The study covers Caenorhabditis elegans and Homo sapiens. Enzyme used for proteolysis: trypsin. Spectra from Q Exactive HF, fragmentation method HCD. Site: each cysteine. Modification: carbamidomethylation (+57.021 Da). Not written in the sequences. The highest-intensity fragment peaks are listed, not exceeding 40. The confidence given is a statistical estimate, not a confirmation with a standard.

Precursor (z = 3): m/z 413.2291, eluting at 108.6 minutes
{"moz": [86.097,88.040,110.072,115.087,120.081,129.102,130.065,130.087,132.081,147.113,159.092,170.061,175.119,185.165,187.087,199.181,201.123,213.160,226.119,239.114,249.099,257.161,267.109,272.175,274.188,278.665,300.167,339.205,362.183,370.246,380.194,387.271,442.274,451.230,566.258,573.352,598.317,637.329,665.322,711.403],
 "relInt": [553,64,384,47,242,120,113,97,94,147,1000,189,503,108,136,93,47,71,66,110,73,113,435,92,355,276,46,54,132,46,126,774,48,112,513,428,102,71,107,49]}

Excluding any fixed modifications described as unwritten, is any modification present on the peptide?
No modifications to list.

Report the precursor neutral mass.
1236.665 Da [(m/z − 1.00728) × 3].

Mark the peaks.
[(175.119, "y(1) +R"), (274.188, "y(2) +V"), (387.271, "y(3) +L"), (573.352, "y(4) +W"), (267.109, "b(2) +HE"), (380.194, "b(3) +L"), (451.230, "b(4) +A"), (226.119, "b(4)++"), (566.258, "b(5) +D"), (665.322, "b(6) +V"), (257.161, "y(2)-NH3"), (370.246, "y(3)-NH3"), (278.665, "y(4)-NH3++"), (249.099, "b(2)-H2O"), (362.183, "b(3)-H2O"), (239.114, "a(2)"), (637.329, "a(6)"), (185.165, "internal-LV-CO"), (213.160, "internal-LV"), (86.097, "L/I immonium"), (88.040, "D immonium"), (110.072, "H immonium"), (159.092, "W immonium")]

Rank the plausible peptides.
#1 HELADVWLVR (0.99)

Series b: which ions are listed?
b2, b3, b4, b5 and b6.